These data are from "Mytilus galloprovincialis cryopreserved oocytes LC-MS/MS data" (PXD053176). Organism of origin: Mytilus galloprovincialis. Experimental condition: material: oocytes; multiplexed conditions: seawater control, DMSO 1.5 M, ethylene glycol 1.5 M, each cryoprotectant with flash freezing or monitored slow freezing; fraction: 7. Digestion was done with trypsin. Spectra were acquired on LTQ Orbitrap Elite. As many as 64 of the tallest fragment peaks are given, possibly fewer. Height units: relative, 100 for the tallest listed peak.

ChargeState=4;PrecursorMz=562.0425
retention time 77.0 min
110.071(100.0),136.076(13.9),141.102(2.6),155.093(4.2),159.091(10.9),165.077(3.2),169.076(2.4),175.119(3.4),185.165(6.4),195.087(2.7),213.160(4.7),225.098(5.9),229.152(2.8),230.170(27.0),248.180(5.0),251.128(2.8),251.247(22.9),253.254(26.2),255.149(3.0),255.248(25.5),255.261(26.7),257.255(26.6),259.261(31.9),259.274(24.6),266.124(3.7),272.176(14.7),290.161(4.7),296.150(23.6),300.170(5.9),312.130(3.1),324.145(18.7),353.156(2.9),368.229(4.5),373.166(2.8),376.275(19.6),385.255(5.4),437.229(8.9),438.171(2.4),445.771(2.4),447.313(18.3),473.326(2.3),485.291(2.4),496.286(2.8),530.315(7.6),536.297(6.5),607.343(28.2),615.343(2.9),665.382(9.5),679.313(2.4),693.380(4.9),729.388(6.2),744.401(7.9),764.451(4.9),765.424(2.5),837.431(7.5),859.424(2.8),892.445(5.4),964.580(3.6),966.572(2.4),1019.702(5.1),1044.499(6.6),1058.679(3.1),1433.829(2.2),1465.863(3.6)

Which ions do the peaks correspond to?
y1 +K[+229.1629] (376.275) | y2 +A (447.313) | y3 +C[+57.0215] (607.343) | y4 +H (744.401) | y5 +D (859.424) | y8 +GGA (1044.499) | b2 +HW (324.145) | b3 +I (437.229) | b4 +V (536.297) | a2 (296.150) | int SSH (312.130) | int SHQ (353.156) | imm(H) (110.071) | imm(W) (159.091) | tag ion (230.170)

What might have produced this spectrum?
HWIVISSHQLGGADHC[+57.0215]AK[+229.1629]
Assignment confidence: high

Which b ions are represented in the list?
b2, b3 and b4.